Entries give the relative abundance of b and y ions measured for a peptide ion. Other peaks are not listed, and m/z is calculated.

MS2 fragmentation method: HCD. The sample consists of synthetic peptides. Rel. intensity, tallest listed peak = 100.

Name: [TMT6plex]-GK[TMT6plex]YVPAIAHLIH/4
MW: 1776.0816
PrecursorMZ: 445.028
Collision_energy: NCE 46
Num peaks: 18
156.077 59 y(1)
260.156 9 y(4)^2
269.161 16 y(2)
287.192 2 b(1)
322.728 32 b(2)^2
382.245 5 y(3)
404.260 90 b(3)^2
453.794 100 b(4)^2
502.321 6 b(5)^2
519.304 2 y(4)
537.839 24 b(6)^2
590.341 1 y(5)
594.381 3 b(7)^2
629.900 1 b(8)^2
644.450 2 b(2)
807.513 4 b(3)
906.581 3 b(4)
1074.671 1 b(6)

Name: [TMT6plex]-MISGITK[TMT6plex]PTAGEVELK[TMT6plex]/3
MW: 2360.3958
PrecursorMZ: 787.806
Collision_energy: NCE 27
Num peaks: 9
376.276 25 y(1)
595.373 100 b(7)^2
729.941 25 b(10)^2
822.973 25 b(12)^2
872.508 25 b(13)^2
937.029 25 b(14)^2
944.561 25 y(14)^2
1001.103 25 y(15)^2
1172.672 50 y(9)

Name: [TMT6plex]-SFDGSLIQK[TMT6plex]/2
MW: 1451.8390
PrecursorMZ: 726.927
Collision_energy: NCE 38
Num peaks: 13
317.202 30 b(1)
376.276 100 y(1)
464.271 11 b(2)
504.334 50 y(2)
579.298 82 b(3)
617.418 17 y(3)
636.319 11 b(4)
723.351 26 b(5)
836.435 36 b(6)
874.556 35 y(6)
949.519 38 b(7)
989.583 10 y(7)
1077.578 19 b(8)

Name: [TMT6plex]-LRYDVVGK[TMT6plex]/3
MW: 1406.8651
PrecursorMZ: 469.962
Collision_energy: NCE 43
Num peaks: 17
250.181 28 b(2)^2
331.713 3 b(3)^2
343.254 18 b(1)
376.276 13 y(1)
389.226 100 b(4)^2
433.297 65 y(2)
438.761 4 b(5)^2
488.295 2 b(6)^2
499.355 4 b(2)
532.366 29 y(3)
631.434 12 y(4)
662.419 3 b(3)
746.461 3 y(5)
777.446 26 b(4)
876.514 5 b(5)
909.524 3 y(6)
1032.604 1 b(7)

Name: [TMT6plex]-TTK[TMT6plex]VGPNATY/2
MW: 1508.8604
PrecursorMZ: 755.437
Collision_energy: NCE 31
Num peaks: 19
182.081 2 y(1)
283.129 5 y(2)
331.218 9 b(1)
432.266 4 b(2)
473.310 20 b(5)^2
521.837 3 b(6)^2
565.262 6 y(5)
578.858 79 b(7)^2
614.377 95 b(8)^2
622.283 6 y(6)
664.901 100 b(9)^2
721.352 3 y(7)
789.523 17 b(3)
888.592 23 b(4)
945.613 17 b(5)
1078.609 5 y(8)
1156.709 6 b(7)
1179.657 12 y(9)
1227.746 4 b(8)

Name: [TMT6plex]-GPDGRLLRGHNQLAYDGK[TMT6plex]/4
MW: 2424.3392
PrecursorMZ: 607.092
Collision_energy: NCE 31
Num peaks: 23
287.192 4 b(1)
356.197 2 y(4)^2
356.701 9 b(5)^2
376.276 21 y(1)
430.253 2 b(10)^3
433.297 38 y(2)
468.267 8 b(11)^3
499.271 64 b(3)
510.953 23 b(12)^3
548.324 27 y(3)
548.648 20 b(13)^3
572.327 24 b(14)^3
626.681 4 b(15)^3
643.032 100 y(15)^3
644.875 2 b(10)^2
665.024 22 b(16)^3
711.387 22 y(4)
712.394 8 b(5)
782.425 19 y(5)
800.941 4 y(12)^2
857.484 5 y(13)^2
857.987 5 b(14)^2
895.509 3 y(6)

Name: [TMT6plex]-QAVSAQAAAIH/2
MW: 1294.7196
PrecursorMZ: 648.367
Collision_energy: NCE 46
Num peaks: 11
156.077 100 y(1)
269.161 7 y(2)
340.198 1 y(3)
358.229 26 b(1)
429.266 38 b(2)
528.334 36 b(3)
615.366 31 b(4)
686.403 21 b(5)
814.462 21 b(6)
885.499 12 b(7)
956.536 6 b(8)

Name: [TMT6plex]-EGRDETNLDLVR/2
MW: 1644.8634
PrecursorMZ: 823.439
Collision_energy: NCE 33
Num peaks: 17
175.119 55 y(1)
274.187 5 y(2)
359.213 10 b(1)
387.271 100 y(3)
572.335 10 b(3)
630.307 60 b(9)^2
644.336 58 y(11)^2
686.849 26 b(10)^2
687.362 19 b(4)
736.383 20 b(11)^2
816.405 4 b(5)
830.473 10 y(7)
959.516 14 y(8)
1074.543 14 y(9)
1259.607 64 b(9)
1372.691 5 b(10)
1471.759 20 b(11)

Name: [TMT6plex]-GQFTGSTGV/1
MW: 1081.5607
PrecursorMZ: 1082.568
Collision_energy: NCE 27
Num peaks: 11
287.192 15 b(1)
415.250 73 b(2)
521.257 5 y(6)
562.319 97 b(3)
663.366 100 b(4)
668.325 7 y(7)
720.388 53 b(5)
796.384 4 y(8)
807.420 100 b(6)
908.468 96 b(7)
965.489 53 b(8)

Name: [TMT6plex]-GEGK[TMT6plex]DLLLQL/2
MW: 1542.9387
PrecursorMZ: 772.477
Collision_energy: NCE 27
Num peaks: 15
260.160 3 y(2)
373.245 2 y(3)
416.234 5 b(2)
473.274 34 b(5)^2
529.816 6 b(6)^2
586.358 28 b(7)^2
599.413 2 y(5)
642.900 60 b(8)^2
706.929 100 b(9)^2
945.541 5 b(5)
1058.625 2 b(6)
1128.719 4 y(8)
1171.709 3 b(7)
1257.762 1 y(9)
1284.793 6 b(8)